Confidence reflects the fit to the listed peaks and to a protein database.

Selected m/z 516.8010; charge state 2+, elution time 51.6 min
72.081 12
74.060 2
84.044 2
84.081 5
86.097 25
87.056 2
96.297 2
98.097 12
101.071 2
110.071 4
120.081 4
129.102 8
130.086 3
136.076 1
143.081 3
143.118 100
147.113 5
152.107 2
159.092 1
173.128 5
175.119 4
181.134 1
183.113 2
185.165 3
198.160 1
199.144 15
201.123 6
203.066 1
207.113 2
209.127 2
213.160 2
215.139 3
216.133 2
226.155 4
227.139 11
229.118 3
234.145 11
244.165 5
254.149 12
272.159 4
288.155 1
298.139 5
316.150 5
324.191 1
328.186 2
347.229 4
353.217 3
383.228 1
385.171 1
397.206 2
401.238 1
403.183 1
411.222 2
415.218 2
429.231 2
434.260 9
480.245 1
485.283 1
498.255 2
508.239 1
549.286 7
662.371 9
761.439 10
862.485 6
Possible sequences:
1. (+57.02)-LTVLDSLSK (confidence 0.90)
Mods: carbamidomethylation on the N-terminus | Precursor mass error: +1.1 ppm | Explained intensity: 75% | Bonds covered: 8 of 8 | Protein match: Phosphoglycerate kinase (pgk, Q8XD03) | Protein positions: 198-206 | Taxon: Escherichia coli | Neutral mass: 1031.587 Da | Order not fixed by the main ion series: none
Peaks accounted for:
ion	m/z
y1	147.113
y2	234.145
y3	347.229
y4	434.260
y5	549.286
y6	662.371
y7	761.439
y8	862.485
b2	272.159
y1-H2O	129.102
y1-NH3	130.086
y2-H2O	216.133
b2-H2O	254.149
b3-H2O	353.217
a1	143.118
a2	244.165
TV-CO internal	173.128
TV-H2O internal	183.113
VL-CO internal	185.165
TV internal	201.123
DS internal	203.066
VL internal	213.160
LD internal	229.118
SLS internal	288.155
LDS-H2O internal	298.139
LDS internal	316.150
VLD internal	328.186
DSLS internal	403.183
VLDS internal	415.218
TVLD internal	429.231
imm. V	72.081
imm. T	74.060
imm. K-NH3	84.081
imm. L/I	86.097

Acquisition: The sample derives from Escherichia coli. Enzyme: trypsin. Instrument: Q Exactive; fragmentation: HCD.